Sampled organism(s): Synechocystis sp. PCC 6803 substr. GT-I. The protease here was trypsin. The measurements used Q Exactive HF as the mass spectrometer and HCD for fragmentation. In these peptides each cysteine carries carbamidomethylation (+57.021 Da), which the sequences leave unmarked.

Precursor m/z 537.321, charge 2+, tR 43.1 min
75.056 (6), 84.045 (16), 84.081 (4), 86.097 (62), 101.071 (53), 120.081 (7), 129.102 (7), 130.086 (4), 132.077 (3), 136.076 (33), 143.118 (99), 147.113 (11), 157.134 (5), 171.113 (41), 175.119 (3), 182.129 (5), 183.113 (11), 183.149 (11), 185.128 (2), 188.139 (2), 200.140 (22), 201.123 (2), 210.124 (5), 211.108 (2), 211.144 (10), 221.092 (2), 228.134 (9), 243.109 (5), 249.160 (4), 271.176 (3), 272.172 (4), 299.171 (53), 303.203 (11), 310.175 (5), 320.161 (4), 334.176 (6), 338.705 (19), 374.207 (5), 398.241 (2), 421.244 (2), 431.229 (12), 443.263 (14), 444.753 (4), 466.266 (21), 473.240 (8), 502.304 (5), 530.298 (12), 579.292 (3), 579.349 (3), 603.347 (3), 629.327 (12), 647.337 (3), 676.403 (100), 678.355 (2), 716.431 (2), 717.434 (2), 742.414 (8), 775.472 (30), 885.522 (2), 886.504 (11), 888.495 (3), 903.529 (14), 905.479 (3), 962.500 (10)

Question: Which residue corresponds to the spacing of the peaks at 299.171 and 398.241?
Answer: The interval measures 99.070 and matches valine (V), residue mass 99.068.

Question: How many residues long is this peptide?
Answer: Residues: 10.

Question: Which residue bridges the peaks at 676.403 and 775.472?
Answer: Spacing 99.069 -> valine (V), residue mass 99.068.

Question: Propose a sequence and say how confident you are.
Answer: {"GIQVPIYGVK": "99%"}

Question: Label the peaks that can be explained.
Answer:
Imm-Q-NH3	84.045
Imm-K-NH3	84.081
Imm-L/I	86.097
Imm-Q	101.071
y(1)-H2O+	129.102
y(1)-NH3+	130.086
Imm-Y	136.076
a(2)+	143.118
y(1)+	147.113
b(2)+	171.113
PI-CO internal	183.149
QV-CO internal	200.140
PI internal	211.144
YG internal	221.092
QV internal	228.134
a(3)+	271.176
b(3)+	299.171
y(3)+	303.203
YGV internal	320.161
IYG internal	334.176
y(6)++	338.705
PIY internal	374.207
b(4)+	398.241
PIYG internal	431.229
y(4)+	466.266
PIYGV internal	530.298
y(5)+	579.349
y(6)+	676.403
y(7)+	775.472
y(8)-NH3+	886.504
y(8)+	903.529

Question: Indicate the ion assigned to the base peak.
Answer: m/z 676.403 is identified as y(6)+, representing the last 6 residues (PIYGVK), charge 1+.